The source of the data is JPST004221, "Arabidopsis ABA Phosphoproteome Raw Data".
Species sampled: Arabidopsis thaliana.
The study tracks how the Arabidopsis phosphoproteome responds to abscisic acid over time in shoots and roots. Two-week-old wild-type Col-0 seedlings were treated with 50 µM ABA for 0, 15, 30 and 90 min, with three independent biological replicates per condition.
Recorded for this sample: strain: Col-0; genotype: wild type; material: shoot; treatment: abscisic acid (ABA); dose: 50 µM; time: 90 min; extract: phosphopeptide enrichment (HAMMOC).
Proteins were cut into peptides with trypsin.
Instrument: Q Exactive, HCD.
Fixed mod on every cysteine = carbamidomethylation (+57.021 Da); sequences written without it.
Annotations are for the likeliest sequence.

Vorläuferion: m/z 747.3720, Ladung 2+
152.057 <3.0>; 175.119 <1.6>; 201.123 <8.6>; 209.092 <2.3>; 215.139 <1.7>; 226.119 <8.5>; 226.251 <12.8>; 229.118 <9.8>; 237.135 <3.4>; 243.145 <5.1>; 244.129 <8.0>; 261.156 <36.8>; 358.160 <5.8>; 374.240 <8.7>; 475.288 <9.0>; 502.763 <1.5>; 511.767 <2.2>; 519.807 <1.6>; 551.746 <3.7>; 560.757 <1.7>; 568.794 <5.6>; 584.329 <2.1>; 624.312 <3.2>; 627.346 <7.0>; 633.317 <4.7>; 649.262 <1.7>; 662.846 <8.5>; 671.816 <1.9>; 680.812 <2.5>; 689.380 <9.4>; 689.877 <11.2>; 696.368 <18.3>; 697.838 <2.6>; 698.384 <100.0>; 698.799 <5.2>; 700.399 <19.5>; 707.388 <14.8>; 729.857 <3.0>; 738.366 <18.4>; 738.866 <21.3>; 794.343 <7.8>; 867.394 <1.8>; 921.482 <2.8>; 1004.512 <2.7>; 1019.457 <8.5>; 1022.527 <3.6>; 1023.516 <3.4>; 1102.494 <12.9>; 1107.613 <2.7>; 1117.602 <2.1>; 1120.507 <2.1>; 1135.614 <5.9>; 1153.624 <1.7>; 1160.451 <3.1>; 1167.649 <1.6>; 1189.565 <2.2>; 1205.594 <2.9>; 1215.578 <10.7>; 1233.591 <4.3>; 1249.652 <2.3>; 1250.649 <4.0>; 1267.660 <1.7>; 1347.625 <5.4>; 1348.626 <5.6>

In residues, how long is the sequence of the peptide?
Number of residues: 12.

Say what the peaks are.
a2 201.123
internal TI 215.139
internal PQ 226.119
b2 229.118
y2-H2O 243.145
y2-NH3 244.129
y2 261.156
b3 358.160
y3 374.240
y4 475.288
b9-H3PO4++ 511.767
y9-H3PO4++ 519.807
b9-H2O++ 551.746
b9++ 560.757
y9++ 568.794
y10-H3PO4++ 584.329
y10-H2O++ 624.312
b5 627.346
y10++ 633.317
b6-H3PO4 696.368
y11++ 697.838
prec-H3PO4++ 698.384
y6 700.399
prec-H2O++ 738.366
prec-NH3++ 738.866
b6 794.343
y7 867.394
b8-H3PO4 921.482
b8 1019.457
b9-H3PO4 1022.527
b9-H2O 1102.494
b9 1120.507
b10-H3PO4 1135.614
y10-H3PO4 1167.649
a10 1205.594
b10-H2O 1215.578
b10 1233.591
b11-H3PO4 1249.652
b11 1347.625
b11 13C 1348.626

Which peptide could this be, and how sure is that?
1) VEEIRS[+79.9663]PQTINK: firm

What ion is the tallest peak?
Assignment for m/z 698.384: prec-H3PO4++, i.e. the whole peptide after loss of phosphoric acid.

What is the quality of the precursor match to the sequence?
Calculation gives m/z 747.3716, hence an error of +0.5 ppm.